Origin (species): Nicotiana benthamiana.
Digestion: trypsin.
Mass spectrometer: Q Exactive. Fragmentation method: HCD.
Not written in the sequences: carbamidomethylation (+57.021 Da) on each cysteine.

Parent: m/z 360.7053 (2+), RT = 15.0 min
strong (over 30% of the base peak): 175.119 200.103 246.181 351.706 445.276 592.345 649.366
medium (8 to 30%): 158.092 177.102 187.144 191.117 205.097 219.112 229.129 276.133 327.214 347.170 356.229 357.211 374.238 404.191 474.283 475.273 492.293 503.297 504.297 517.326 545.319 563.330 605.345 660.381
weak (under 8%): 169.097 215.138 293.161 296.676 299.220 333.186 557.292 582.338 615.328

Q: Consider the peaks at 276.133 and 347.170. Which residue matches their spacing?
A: Gap of 71.037 observed, consistent with residue mass 71.037 for alanine (A).

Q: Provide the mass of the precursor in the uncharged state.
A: Mass (neutral) 719.396 Da, computed as (m/z − 1.00728) × 2.

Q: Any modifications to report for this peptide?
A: None to report.

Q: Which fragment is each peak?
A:
int(GF-CO) 177.102
int(FA-CO) 191.117
int(AQ) 200.103
int(GF) 205.097
int(FA) 219.112
y2 246.181
b3 276.133
y5++ 296.676
b4 347.170
y3-H2O 356.229
y3-NH3 357.211
y3 374.238
int(GFAQ) 404.191
y4 445.276
y5 592.345
y6 649.366

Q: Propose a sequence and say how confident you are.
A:
1. AGFAQVK (prob. 0.99)

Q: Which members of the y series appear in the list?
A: y2, y3, y4, y5 and y6.